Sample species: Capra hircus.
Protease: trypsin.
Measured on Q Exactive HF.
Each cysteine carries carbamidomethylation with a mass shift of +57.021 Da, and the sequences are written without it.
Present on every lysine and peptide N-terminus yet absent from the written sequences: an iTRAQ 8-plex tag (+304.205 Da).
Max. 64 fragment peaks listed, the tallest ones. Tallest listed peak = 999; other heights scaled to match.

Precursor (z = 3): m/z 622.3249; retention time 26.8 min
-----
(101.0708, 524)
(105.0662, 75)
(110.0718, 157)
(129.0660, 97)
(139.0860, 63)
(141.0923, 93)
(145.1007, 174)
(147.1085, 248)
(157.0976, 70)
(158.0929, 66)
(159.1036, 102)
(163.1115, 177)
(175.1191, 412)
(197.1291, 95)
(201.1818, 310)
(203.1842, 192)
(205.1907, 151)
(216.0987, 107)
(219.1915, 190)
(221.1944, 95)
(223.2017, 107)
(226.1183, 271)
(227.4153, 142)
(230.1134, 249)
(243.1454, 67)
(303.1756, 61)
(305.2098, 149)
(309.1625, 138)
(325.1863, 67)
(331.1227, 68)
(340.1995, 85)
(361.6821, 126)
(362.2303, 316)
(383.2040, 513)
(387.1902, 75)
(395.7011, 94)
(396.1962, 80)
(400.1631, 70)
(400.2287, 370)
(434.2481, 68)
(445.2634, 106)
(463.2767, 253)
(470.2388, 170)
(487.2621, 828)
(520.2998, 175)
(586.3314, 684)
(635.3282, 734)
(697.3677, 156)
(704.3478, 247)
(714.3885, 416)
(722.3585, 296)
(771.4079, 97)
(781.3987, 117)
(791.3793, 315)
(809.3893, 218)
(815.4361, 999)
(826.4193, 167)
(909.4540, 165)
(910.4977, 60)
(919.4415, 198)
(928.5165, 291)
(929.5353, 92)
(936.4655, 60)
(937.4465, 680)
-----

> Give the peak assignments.
mz,ion
815.4361,y7
487.2621,y4
635.3282,b4
586.3314,y5
937.4465,b7
101.0708,imm Q
383.2040,y3-NH3
714.3885,y6
175.1191,y1
400.2287,y3
362.2303,b1
791.3793,b6-H2O
722.3585,b5
928.5165,y8
226.1183,PQ internal
463.2767,b2
230.1134,TQ internal
704.3478,b5-H2O
809.3893,b6
919.4415,b7-H2O
520.2998,b3
470.2388,y4-NH3
909.4540,a7
697.3677,y6-NH3
305.2098,intact tag
781.3987,a6
216.0987,SQ internal
445.2634,b2-H2O
158.0929,y1-NH3
303.1756,y2
910.4977,y8-H2O

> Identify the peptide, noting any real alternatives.
GTGDSSQITQVSPQR - high

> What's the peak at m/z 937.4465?
The ion at m/z 937.4465 is b7, corresponding to the first 7 residues (GTGDSSQ), charge 1+.

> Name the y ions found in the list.
y1, y2, y3, y4, y5, y6, y7 and y8.

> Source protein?
Integrin beta (MYL4, A0A8C2RCB9), residues 294 to 308 (other genes whose proteins hold it: 1).